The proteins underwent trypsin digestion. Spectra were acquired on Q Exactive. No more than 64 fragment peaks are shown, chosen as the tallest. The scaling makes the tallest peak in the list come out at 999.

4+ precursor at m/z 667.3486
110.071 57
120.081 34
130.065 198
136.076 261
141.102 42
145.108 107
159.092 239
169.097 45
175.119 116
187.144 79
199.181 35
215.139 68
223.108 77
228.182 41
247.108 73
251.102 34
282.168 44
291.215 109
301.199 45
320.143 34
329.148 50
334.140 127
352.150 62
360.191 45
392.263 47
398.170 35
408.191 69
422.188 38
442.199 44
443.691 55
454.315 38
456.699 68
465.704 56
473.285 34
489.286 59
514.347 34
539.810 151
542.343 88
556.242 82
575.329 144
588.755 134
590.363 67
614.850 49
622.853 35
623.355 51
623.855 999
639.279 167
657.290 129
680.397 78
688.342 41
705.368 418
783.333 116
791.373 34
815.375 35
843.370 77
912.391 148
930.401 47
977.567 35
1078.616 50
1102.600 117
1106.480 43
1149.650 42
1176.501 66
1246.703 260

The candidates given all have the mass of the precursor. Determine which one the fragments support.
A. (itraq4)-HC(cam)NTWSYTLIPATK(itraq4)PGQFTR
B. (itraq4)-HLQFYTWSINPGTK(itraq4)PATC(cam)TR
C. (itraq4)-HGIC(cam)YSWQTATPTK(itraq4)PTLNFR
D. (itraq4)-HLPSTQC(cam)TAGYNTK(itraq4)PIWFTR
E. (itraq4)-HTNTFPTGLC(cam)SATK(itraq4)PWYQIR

A. b and y ions matched: 20 for A, 3 for B, 2 for C, 3 for D and 2 for E.

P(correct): 99%
Peak labels: y1 at 175.119, y6 at 705.368, y7 at 977.567, y7^2+ at 489.286, y8 at 1078.616, y8^2+ at 539.810, y9 at 1149.650, y9^2+ at 575.329, y10 at 1246.703, y10^2+ at 623.855, y11^2+ at 680.397, b1 at 282.168, b2 at 442.199, b3 at 556.242, b4 at 657.290, b4^2+ at 329.148, b5 at 843.370, b5^2+ at 422.188, b6 at 930.401, b6^2+ at 465.704, y6-NH3 at 688.342, y10-H2O^2+ at 614.850, b4-H2O at 639.279, b4-H2O^2+ at 320.143, b6-H2O at 912.391, b6-H2O^2+ at 456.699, b8-H2O at 1176.501, b8-H2O^2+ at 588.755, a5 at 815.375, int(PA-CO) at 141.102, int(PA) at 169.097, int(TL-CO) at 187.144, int(TL) at 215.139, int(SY-CO) at 223.108, int(SY) at 251.102, int(SYT-H2O) at 334.140, int(SYT) at 352.150, int(PATK(itraq4)) at 542.343, imm(H) at 110.071, imm(F) at 120.081, imm(Y) at 136.076, imm(W) at 159.092, intact tag at 145.108